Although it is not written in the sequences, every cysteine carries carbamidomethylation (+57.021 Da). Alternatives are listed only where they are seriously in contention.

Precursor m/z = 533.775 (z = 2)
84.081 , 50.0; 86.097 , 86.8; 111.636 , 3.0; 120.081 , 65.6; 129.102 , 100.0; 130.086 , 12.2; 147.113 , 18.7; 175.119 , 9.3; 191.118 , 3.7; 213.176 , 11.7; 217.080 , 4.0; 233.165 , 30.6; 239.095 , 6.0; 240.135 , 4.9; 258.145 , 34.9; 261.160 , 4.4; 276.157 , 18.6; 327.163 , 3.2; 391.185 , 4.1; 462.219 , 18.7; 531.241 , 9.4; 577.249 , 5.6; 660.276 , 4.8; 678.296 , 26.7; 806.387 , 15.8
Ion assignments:
147.113: y1+ +K
276.157: y2+ +E
391.185: y3+ +D
462.219: y4+ +A
577.249: y5+ +D
678.296: y6+ +T
806.387: y7+ +K
261.160: b2+ +IF
129.102: y1-H2O+
130.086: y1-NH3+
258.145: y2-H2O+
660.276: y6-H2O+
233.165: a2+
217.080: internal-TD
84.081: imm. K-NH3
86.097: imm. L/I
120.081: imm. F
Plausible peptides:
- IFKTDADEK 0.99
Intensity explained: 91%
From protein: DNA gyrase subunit A (gyrA, A0A1I7N2R8)
Protein positions: 886-894

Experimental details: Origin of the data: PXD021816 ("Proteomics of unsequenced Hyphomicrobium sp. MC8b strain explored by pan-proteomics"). Species: Hyphomicrobium sp. MC8b. Proteins were cut into peptides with trypsin. MS used: Q Exactive HF.